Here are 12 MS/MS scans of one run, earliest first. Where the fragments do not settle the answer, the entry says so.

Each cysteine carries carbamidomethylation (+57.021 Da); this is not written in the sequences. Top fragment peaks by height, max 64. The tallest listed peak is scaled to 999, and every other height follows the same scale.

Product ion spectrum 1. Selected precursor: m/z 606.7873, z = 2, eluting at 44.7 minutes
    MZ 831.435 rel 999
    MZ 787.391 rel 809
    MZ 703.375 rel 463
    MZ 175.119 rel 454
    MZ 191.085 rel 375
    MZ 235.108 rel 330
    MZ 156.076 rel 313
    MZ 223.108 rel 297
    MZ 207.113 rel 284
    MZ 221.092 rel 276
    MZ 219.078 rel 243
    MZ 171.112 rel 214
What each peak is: y1 +R 175.119, y5 831.435, b2 +M(+15.99)A 219.078, a2 191.085, AY-28 internal 207.113, AY internal 235.108
Peptide call: M(+15.99)AYWRQWR
How sure: 0.45

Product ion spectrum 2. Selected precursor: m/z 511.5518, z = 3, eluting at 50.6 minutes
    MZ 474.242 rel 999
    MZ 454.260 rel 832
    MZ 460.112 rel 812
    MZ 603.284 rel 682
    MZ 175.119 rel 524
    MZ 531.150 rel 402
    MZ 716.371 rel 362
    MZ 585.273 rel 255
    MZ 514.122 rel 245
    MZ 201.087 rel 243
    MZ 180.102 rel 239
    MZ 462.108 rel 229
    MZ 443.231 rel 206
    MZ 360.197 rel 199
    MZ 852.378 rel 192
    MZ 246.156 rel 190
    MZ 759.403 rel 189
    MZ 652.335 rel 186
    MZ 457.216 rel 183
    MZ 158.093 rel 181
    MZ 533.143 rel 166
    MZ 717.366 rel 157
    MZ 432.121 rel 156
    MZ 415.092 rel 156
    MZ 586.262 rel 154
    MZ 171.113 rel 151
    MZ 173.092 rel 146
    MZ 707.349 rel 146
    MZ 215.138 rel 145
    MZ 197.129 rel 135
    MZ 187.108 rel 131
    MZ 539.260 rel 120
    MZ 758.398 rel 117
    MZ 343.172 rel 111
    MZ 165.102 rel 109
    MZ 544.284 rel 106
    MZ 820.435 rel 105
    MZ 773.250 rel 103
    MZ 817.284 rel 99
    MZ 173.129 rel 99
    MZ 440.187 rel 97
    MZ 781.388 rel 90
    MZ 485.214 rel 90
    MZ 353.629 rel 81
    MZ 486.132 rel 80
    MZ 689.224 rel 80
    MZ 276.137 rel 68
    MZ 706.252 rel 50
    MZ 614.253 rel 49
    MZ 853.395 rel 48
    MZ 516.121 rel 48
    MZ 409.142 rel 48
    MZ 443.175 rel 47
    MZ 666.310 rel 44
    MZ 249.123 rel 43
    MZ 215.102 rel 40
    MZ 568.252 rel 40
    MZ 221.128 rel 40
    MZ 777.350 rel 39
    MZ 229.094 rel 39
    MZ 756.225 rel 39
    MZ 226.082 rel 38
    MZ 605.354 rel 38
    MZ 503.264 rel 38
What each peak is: no assignments
Peptide call: unassigned

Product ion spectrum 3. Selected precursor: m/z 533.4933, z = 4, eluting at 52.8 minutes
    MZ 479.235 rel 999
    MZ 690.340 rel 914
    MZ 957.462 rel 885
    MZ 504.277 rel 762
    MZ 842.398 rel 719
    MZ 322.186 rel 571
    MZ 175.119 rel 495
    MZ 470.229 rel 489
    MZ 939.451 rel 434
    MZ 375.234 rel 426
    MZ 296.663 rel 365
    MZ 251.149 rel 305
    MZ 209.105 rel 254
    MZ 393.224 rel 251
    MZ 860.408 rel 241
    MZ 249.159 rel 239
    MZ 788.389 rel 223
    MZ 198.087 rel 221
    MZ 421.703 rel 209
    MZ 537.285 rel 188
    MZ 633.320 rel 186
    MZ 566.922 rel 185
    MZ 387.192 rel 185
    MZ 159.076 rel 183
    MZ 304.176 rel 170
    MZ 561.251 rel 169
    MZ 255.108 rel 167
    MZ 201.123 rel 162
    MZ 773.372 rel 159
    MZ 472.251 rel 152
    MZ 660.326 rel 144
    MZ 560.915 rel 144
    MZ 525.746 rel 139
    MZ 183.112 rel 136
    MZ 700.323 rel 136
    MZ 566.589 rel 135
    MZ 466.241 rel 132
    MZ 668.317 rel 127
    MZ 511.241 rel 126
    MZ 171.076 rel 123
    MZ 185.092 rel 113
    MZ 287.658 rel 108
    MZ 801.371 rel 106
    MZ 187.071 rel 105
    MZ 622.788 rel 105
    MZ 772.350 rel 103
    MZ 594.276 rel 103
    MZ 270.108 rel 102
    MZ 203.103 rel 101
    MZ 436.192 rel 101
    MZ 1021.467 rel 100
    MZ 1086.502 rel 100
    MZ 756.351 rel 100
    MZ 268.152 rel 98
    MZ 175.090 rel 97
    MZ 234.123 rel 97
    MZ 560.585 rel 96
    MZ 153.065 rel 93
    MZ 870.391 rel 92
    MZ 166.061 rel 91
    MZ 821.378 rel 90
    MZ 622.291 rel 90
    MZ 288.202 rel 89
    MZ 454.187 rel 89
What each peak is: no assignments
Peptide call: not identified

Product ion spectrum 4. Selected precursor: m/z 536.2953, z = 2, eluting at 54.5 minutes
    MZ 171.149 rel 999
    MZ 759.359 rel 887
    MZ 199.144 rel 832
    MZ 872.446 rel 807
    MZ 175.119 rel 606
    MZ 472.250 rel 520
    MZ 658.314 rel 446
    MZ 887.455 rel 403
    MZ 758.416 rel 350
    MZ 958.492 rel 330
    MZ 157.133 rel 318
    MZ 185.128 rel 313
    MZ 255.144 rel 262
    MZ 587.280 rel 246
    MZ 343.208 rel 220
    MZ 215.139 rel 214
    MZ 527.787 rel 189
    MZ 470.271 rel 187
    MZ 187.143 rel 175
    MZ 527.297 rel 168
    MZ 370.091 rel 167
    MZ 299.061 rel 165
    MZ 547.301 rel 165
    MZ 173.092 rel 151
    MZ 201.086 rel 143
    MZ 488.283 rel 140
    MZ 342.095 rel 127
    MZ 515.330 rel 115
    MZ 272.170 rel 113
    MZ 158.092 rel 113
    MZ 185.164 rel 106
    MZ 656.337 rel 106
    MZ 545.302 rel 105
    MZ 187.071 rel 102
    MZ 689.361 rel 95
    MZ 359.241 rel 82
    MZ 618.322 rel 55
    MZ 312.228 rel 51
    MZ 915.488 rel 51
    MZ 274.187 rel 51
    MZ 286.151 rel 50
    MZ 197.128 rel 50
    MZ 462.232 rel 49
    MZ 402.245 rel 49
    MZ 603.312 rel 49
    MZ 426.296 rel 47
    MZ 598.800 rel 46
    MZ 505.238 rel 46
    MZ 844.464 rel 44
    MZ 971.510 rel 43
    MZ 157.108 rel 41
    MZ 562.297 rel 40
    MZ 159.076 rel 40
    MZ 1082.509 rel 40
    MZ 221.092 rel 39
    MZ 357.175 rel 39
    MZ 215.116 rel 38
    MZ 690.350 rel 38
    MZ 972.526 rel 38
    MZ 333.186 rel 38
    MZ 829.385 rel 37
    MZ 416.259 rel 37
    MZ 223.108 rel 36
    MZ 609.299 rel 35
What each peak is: y1 +R 175.119, y2 +V 274.187, y3 +Q 402.245, y4 +I 515.330, y7 +GGE 758.416, y8 +E 887.455, y9 +A 958.492, b2 +IA 185.128, y1-18 157.108, y1-17 158.092, a2 157.133, GGEI internal 357.175
Peptide call: IAEGGEIQVR
How sure: 0.90
Further peaks fit a co-eluting peptide: VVITADEAPR [z=2] - b2 199.144, y2 272.170, b3 312.228, y3 343.208, y4 472.250, y5 587.280, y6 658.314, y7 759.359, y8 872.446, y9 971.510

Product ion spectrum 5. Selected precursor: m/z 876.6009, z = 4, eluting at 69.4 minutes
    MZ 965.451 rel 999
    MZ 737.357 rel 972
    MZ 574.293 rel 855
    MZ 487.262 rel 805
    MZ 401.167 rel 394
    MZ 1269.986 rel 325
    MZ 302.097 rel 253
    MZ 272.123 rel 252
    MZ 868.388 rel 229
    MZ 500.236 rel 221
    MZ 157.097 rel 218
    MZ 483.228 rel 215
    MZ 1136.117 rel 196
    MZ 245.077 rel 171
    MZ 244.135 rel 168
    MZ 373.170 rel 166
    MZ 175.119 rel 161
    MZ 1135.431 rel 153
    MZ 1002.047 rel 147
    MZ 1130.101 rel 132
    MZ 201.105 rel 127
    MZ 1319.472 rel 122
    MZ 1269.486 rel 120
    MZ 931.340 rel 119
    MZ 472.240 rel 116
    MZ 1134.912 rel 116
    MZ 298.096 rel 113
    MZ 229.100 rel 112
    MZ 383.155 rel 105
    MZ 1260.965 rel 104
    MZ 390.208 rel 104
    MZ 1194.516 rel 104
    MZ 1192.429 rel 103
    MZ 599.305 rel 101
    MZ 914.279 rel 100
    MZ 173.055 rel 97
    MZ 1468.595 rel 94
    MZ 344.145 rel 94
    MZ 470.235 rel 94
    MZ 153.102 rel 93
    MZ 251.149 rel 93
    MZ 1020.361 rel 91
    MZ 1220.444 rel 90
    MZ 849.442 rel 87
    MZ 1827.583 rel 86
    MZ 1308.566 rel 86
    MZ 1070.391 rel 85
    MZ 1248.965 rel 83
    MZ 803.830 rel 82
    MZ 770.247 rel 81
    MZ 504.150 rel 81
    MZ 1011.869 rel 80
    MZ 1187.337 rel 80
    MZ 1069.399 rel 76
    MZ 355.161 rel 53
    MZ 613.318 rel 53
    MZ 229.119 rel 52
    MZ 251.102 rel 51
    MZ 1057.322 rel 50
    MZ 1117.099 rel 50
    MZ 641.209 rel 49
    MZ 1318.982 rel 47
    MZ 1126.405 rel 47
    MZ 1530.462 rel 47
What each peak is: no assignments
Peptide call: unassigned

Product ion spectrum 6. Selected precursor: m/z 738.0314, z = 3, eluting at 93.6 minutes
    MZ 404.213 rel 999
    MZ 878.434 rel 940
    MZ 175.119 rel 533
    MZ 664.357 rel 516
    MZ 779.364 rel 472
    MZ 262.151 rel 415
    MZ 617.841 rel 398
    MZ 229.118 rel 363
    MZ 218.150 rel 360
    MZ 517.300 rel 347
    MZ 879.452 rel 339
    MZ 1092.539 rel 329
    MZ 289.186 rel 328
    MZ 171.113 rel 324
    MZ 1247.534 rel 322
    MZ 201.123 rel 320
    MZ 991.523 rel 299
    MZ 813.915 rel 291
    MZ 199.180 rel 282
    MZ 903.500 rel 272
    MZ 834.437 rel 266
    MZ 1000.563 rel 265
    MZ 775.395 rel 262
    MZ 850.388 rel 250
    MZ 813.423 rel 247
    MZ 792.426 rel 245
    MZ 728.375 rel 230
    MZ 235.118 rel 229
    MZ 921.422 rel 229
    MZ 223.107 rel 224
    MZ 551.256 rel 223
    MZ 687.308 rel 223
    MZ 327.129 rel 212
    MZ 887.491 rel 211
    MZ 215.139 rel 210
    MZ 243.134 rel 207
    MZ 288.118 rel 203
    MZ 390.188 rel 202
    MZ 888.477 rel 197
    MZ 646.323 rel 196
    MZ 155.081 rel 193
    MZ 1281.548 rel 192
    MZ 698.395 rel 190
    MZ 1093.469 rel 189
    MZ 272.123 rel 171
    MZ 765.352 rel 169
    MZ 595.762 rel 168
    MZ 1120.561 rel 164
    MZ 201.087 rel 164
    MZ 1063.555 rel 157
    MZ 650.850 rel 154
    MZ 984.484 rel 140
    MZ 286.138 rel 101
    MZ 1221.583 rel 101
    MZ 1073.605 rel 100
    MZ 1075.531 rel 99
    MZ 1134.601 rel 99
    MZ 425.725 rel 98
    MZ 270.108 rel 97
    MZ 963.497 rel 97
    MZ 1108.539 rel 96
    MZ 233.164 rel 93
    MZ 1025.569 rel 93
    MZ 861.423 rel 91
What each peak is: no assignments
Peptide call: unassigned

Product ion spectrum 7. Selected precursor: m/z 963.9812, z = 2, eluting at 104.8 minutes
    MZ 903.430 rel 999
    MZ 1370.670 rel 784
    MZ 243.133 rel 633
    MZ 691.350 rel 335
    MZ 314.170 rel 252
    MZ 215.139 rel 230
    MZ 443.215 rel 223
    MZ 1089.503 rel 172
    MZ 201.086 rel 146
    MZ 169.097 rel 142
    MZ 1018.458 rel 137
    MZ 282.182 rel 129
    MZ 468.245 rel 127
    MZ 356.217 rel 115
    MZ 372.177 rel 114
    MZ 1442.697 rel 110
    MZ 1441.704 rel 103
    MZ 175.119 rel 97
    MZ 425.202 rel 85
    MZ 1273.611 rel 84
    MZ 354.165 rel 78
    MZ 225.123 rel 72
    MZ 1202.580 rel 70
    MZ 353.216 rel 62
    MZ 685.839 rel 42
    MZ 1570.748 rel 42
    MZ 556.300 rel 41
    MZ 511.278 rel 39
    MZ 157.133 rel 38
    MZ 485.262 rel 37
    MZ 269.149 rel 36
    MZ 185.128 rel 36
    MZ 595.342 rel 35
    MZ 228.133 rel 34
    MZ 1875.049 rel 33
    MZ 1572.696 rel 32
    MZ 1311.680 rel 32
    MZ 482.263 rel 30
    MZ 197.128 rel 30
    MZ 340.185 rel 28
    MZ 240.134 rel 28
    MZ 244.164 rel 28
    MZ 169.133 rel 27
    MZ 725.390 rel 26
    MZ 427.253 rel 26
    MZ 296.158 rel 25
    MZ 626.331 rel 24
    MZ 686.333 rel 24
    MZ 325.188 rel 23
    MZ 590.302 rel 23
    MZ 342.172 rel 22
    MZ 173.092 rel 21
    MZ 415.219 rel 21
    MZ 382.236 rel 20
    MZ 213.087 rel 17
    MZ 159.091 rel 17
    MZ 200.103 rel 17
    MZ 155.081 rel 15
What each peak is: no assignments
Peptide call: not identified
Some peaks fit a peptide that may have been co-isolated: IEIEAPALADPDTGTAWR [z=2] - y1 175.119, b2 243.133, b3 356.217, b4 485.262, b5 556.300, y5 590.302, y6 691.350, y8 903.430, y9 1018.458, y10 1089.503, y11 1202.580, y12 1273.611, y13 1370.670, y14 1441.704, y15 1570.748

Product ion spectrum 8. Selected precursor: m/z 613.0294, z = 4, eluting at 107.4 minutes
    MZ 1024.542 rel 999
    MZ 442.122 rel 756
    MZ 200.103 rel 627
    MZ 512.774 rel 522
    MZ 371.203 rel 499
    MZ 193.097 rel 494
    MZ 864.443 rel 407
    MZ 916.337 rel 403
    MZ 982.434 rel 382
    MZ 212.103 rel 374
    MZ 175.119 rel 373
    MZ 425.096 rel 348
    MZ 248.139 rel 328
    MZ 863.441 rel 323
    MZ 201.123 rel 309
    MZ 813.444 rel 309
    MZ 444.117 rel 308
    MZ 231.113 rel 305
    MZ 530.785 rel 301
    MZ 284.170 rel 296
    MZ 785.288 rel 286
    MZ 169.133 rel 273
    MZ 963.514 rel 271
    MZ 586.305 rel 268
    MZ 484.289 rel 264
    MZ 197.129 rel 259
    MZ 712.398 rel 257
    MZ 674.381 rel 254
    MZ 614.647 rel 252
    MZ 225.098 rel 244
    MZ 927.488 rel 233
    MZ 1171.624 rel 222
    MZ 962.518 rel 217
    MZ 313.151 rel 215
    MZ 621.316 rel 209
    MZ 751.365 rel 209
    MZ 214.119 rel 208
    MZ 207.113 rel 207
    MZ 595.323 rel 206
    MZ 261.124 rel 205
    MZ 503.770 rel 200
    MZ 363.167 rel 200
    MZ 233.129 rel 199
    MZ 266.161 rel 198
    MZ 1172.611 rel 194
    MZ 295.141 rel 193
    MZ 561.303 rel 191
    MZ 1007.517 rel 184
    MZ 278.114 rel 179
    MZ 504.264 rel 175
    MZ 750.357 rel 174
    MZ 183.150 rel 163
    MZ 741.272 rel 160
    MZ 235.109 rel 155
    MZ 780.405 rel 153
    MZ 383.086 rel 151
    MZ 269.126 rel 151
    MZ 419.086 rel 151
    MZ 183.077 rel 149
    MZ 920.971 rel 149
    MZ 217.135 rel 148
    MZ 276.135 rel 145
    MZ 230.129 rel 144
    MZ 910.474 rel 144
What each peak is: no assignments
Peptide call: not identified

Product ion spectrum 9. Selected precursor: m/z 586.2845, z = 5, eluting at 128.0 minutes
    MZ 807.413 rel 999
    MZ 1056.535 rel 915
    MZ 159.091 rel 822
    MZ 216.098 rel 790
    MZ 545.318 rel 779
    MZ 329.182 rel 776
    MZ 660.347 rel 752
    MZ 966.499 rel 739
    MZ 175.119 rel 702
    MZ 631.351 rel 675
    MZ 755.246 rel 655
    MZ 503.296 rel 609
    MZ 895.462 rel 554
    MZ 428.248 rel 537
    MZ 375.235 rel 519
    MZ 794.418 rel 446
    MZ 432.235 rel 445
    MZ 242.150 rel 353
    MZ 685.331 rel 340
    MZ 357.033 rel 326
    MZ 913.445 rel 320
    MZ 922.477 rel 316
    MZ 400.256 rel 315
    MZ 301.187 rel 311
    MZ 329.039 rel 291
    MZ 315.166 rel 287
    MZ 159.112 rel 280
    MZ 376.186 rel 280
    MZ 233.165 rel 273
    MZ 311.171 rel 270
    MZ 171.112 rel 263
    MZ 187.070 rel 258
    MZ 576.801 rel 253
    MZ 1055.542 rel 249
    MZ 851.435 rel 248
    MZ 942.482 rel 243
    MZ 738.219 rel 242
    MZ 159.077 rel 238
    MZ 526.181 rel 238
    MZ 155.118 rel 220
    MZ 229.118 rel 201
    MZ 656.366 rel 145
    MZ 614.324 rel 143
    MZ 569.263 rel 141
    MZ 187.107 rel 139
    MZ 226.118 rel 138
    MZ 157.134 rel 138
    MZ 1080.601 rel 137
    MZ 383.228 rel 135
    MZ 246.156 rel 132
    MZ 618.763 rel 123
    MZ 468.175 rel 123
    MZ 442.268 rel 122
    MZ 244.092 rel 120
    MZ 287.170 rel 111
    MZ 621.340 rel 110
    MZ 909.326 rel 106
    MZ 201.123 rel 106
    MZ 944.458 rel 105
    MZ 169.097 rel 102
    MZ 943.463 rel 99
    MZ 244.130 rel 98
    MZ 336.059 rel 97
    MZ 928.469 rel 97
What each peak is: no assignments
Peptide call: no peptide assigned

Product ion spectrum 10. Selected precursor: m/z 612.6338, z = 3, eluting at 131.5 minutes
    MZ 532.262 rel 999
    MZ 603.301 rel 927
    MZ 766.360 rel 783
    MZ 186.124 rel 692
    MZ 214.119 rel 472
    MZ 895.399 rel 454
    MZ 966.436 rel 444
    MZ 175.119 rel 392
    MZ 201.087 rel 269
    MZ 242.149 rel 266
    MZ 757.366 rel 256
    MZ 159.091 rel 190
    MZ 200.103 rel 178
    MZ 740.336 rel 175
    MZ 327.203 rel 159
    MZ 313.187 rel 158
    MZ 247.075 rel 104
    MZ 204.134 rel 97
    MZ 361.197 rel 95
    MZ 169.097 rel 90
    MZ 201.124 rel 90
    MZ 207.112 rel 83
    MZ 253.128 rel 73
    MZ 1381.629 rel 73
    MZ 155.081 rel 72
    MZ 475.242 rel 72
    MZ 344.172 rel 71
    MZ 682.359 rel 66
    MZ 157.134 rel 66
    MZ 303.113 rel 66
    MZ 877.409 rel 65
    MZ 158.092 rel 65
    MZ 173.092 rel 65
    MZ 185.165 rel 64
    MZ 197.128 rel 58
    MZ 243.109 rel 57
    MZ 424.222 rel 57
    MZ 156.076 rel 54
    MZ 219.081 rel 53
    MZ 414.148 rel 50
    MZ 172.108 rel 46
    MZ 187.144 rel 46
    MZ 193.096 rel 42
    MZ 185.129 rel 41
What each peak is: no assignments
Peptide call: unassigned

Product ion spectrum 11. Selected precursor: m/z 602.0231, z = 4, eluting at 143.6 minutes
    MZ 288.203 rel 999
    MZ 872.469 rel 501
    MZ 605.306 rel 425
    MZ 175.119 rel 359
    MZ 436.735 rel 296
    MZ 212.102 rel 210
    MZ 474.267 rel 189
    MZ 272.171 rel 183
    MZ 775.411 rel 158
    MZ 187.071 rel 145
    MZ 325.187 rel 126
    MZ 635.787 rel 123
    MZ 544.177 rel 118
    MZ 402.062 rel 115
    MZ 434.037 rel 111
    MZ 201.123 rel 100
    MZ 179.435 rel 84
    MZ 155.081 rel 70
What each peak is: no assignments
Peptide call: none found

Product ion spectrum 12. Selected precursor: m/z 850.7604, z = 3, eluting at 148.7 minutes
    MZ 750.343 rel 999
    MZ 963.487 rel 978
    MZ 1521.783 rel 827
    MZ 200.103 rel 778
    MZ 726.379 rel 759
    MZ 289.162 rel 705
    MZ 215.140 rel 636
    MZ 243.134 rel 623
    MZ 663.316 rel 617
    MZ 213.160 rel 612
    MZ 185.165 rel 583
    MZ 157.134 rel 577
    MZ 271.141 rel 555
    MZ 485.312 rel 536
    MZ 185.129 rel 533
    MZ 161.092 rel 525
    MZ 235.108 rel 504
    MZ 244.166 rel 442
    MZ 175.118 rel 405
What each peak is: y1 +R 175.118, y2 +N 289.162, y6 663.316, y7 +S 750.343, y14 1521.783, GAA internal 200.103
Peptide call: LGAAFDLPEDAFEIVVISTTGDNR
How sure: 0.60

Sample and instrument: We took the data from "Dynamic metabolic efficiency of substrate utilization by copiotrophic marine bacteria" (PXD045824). Organisms in this study: Alteromonas macleodii and Ruegeria pomeroyi DSS-3. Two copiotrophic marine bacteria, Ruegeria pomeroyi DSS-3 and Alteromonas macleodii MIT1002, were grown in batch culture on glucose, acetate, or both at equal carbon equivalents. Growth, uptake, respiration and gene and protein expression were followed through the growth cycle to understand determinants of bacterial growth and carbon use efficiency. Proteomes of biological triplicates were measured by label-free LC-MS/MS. Conditions of this sample: strain: DSS-3; material: cells; medium: acetate. Digest: trypsin. MS/MS acquired on Orbitrap Fusion.